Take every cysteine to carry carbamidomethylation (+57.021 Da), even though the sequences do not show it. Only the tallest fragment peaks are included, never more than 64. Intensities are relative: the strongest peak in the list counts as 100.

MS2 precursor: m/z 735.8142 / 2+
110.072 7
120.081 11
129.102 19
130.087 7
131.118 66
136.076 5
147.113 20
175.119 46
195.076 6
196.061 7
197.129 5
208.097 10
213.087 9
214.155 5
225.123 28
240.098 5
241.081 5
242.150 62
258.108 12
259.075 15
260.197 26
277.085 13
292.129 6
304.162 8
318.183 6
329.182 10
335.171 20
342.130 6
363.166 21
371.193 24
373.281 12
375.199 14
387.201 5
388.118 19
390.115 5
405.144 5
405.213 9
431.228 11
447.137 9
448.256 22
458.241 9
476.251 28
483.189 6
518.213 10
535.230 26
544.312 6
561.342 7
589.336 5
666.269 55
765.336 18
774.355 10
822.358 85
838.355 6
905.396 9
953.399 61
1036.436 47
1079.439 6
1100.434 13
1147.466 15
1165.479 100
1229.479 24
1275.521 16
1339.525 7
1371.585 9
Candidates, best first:
#1 LQEM[Oxidation]MGVMCAER	99%
PTMs: oxidation on M4
Molecular formula: C57H99N17O20S4
Calculated monoisotopic mass: 1469.6135 Da
Share of listed intensity explained: 57%
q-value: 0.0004
Residues the ladder does not order: L1-Q2
Marked peaks: y1 = 175.119 | a2 = 214.155 | b2-NH3 = 225.123 | internal QE-H2O = 240.098 | b2 = 242.150 | internal QE = 258.108 | internal EM[Oxidation]-H2O = 259.075 | internal EM[Oxidation] = 277.085 | y2 = 304.162 | b3 = 371.193 | y3 = 375.199 | internal QEM[Oxidation] = 405.144 | y4 = 535.230 | y5 = 666.269 | y6 = 765.336 | y7 = 822.358 | y8 = 953.399 | y9-CH4SO = 1036.436 | y9 = 1100.434 | y10-CH4SO = 1165.479 | y10 = 1229.479 | y11-H2O = 1339.525

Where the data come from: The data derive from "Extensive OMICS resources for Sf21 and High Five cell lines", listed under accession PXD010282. Species listed for the study: Spodoptera frugiperda and Trichoplusia ni. Sample details: strain: Sf21; material: cells; extract: tryptic peptides, high pH reversed-phase prefractionated; method: MaxQuant Andromeda peak list, HCD FTMS. Enzymatic digestion was performed using trypsin. The software merged each recognised isotope cluster into one peak at charge 1.